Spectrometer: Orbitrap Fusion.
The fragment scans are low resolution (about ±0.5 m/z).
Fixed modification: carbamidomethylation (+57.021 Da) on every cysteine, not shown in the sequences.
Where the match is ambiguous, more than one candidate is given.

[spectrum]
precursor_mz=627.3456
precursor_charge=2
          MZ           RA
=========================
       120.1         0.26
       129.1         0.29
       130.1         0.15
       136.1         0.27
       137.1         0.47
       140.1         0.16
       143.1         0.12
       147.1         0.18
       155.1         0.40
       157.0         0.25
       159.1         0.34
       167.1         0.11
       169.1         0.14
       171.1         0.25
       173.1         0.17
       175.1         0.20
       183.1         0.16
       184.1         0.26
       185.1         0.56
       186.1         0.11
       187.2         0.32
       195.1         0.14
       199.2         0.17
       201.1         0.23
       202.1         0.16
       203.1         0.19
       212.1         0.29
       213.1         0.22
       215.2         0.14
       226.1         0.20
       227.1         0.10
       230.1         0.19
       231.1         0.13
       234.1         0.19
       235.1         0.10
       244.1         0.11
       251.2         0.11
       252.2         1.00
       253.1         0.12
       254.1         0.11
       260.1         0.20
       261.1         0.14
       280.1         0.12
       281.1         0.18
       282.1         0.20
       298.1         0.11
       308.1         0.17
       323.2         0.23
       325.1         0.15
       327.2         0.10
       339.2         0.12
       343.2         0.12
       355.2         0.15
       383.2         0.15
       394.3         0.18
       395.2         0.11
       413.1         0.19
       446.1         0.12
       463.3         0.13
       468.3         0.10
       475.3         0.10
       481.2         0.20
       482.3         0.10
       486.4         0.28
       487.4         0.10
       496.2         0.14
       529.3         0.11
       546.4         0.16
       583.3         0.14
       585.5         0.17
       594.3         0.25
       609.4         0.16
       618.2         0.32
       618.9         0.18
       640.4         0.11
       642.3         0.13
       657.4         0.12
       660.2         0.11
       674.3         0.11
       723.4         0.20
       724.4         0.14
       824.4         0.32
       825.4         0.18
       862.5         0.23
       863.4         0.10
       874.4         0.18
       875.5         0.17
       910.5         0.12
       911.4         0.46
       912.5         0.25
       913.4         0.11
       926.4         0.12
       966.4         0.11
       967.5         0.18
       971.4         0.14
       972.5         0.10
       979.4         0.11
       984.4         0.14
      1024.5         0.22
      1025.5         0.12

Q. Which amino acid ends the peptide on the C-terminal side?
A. Lysine (K).

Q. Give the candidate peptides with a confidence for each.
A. QTLSTELSAAPK[Label:13C(6)15N(2)] 0.99

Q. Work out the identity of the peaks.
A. 252.2 = y2+; 137.1 = y1-H2O+; 911.4 = y9+; 155.1 = y1+; 824.4 = y8+; 618.2 = p-H2O++; 212.1 = b2-H2O+; 912.5 = y9+ M+1; 594.3 = y6+; 323.2 = y3+; 1024.5 = y10+; 723.4 = y7+; 481.2 = y5+; 234.1 = y2-H2O+; 230.1 = b2+; 825.4 = y8+ M+1; 394.3 = y4+; 325.1 = b3-H2O+; 984.4 = b10-H2O+; 642.3 = b6-H2O+; 463.3 = y5-H2O+; 343.2 = b3+; 1025.5 = y10+ M+1; 660.2 = b6+